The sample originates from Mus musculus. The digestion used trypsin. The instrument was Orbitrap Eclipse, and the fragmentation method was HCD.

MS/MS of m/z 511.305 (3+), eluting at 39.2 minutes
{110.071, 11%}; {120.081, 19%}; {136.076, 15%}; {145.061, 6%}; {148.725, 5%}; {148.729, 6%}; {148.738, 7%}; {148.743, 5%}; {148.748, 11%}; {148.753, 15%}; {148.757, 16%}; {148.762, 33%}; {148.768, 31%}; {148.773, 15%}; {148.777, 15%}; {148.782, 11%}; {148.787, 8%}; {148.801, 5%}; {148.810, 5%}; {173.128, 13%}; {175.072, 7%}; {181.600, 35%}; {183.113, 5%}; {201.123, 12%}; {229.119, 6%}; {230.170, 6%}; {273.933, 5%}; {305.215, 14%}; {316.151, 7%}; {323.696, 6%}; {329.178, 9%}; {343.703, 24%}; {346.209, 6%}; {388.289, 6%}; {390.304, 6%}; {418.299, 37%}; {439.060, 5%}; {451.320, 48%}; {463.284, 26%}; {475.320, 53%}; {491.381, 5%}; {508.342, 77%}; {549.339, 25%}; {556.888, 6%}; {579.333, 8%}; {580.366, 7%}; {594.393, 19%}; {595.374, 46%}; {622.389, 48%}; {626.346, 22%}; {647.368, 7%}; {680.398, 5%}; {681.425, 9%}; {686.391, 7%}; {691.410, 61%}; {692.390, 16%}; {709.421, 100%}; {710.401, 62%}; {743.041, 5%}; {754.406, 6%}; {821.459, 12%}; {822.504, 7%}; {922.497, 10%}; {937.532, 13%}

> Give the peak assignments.
y1 +K(+304.21) = 451.320, y2 +G = 508.342, y3 +S = 595.374, y4 +D = 710.401, b1 +(+304.21)-L = 418.299, b2 +G = 475.320, b3 +F = 622.389, b4 +S = 709.421, b5 +I = 822.504, b6 +D = 937.532, y4-H2O = 692.390, b4-H2O = 691.410, a1 = 390.304, a3 = 594.393, a4 = 681.425, internal SG = 145.061, internal SI-CO = 173.128, internal SI-H2O = 183.113, internal SI = 201.123, internal ID = 229.119, internal SID = 316.151, imm. F = 120.081, whole tag = 305.215

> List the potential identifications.
(+304.21)-LGFSIDSGK(+304.21)
Estimated confidence: fairly confident, 85%
Other candidates: (+304.21)-LGFSLDSGK(+304.21), doubtful, 15%

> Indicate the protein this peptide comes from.
Integrin alpha-7 (Itga7, Q61738), residues 307 to 315; it is shared, with other genes numbering 1.

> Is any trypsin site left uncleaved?
Count: 0.

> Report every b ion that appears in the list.
b1, b2, b3, b4, b5 and b6.